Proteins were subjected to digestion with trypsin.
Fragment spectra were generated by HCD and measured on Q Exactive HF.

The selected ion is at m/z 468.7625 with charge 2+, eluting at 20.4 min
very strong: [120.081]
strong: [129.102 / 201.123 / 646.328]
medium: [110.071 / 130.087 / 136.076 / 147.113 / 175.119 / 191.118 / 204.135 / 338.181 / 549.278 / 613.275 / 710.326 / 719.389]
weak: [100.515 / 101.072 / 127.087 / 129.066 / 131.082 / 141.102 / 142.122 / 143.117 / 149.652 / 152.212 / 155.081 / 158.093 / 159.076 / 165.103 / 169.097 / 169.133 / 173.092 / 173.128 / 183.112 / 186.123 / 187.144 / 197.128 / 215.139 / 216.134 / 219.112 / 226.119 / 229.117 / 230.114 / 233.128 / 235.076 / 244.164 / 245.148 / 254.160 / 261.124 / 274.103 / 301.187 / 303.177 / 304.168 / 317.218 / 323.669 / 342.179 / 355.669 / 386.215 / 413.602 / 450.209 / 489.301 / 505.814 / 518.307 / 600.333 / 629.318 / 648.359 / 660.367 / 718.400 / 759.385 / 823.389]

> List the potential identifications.
FATQTALGK
ID confidence: confident

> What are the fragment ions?
imm. F: 120.081
y1-H2O: 129.102
y1: 147.113
y1-NH3: 130.087
a2: 191.118
b5: 549.278
y2: 204.135
y2-H2O: 186.123
y3: 317.218
y7: 718.400
y8-H2O++: 386.215
imm. Q: 101.072
b2: 219.112
y6-NH3: 600.333
y5: 489.301

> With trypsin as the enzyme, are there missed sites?
Count: 0.

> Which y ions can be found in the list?
y1, y2, y3, y5 and y7.

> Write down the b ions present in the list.
b2 and b5.

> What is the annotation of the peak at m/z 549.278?
Ion: b5. m/z: 549.278. Corresponds to the first 5 residues (FATQT), charge 1+.